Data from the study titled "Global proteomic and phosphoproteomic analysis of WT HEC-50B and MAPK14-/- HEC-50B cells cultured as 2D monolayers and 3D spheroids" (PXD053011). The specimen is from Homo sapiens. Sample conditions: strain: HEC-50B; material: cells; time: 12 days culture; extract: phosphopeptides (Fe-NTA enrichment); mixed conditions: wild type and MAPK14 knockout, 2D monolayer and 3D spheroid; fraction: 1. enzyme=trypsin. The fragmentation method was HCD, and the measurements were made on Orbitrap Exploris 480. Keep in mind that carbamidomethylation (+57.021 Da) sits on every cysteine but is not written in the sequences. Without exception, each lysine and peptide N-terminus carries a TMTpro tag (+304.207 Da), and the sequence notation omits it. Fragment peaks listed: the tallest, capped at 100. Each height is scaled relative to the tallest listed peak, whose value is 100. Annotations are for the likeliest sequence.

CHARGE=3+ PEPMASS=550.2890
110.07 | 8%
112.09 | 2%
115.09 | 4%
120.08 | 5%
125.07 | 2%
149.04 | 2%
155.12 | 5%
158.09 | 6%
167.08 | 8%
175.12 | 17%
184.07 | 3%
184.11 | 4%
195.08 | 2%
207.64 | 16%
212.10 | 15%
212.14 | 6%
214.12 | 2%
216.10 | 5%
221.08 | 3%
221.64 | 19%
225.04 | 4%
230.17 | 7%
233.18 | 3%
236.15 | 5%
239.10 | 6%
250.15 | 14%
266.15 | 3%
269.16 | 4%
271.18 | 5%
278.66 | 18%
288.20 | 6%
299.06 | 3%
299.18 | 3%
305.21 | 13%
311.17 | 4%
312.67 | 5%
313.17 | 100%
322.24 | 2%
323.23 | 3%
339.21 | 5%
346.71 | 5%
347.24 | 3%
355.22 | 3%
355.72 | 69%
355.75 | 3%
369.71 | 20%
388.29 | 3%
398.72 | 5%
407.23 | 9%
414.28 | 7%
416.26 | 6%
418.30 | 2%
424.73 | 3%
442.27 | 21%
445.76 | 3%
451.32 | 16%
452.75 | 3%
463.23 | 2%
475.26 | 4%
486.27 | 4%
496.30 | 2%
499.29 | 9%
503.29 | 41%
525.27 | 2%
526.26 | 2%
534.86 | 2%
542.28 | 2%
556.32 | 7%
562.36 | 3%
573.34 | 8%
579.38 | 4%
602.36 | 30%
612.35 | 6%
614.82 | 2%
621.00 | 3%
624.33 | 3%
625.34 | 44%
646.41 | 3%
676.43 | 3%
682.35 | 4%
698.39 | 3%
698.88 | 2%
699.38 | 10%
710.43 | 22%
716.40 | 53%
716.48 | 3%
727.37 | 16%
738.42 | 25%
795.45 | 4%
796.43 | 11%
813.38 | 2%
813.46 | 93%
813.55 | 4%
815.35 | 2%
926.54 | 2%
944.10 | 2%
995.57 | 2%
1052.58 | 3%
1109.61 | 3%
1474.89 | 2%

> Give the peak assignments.
175.12 -> y1 +R | 288.20 -> y2 +L | 416.26 -> y3 +Q | 503.29 -> y4 +S | 602.36 -> y5 +V | 716.40 -> y6 +N | 813.46 -> y7 +P | 407.23 -> y7 2+ | 926.54 -> y8 +L | 442.27 -> b1 +H | 221.64 -> b1 2+ | 499.29 -> b2 +G | 250.15 -> b2 2+ | 556.32 -> b3 +G | 278.66 -> b3 2+ | 158.09 -> y1-NH3 | 271.18 -> y2-NH3 | 486.27 -> y4-NH3 | 699.38 -> y6-NH3 | 795.45 -> y7-H2O | 796.43 -> y7-NH3 | 398.72 -> y7-NH3 2+ | 995.57 -> y9-H3PO4 | 1052.58 -> y10-H3PO4 | 1109.61 -> y11-H3PO4 | 625.34 -> b4-H3PO4 | 313.17 -> b4-H3PO4 2+ | 738.42 -> b5-H3PO4 | 369.71 -> b5-H3PO4 2+ | 475.26 -> b7-H3PO4 2+ | 414.28 -> a1 | 184.11 -> internal PN-CO | 212.10 -> internal PN | 214.12 -> internal NV | 216.10 -> internal SQ | 311.17 -> internal PNV | 526.26 -> internal PNVSQ | 110.07 -> immonium H | 112.09 -> immonium R-NH3 | 305.21 -> intact tag

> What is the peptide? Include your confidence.
HGGS(ph)LPNVSQLR
Confidence: firm, 99%

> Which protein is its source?
CREB-regulated transcription coactivator 3 (CRTC3, Q6UUV7), residues 59 to 70.

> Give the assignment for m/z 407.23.
The signal at m/z 407.23 corresponds to y7 2+, namely the last 7 residues (PNVSQLR), charge 2+.

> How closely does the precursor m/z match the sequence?
The calculated m/z is 550.2879, so the error is +2.0 ppm.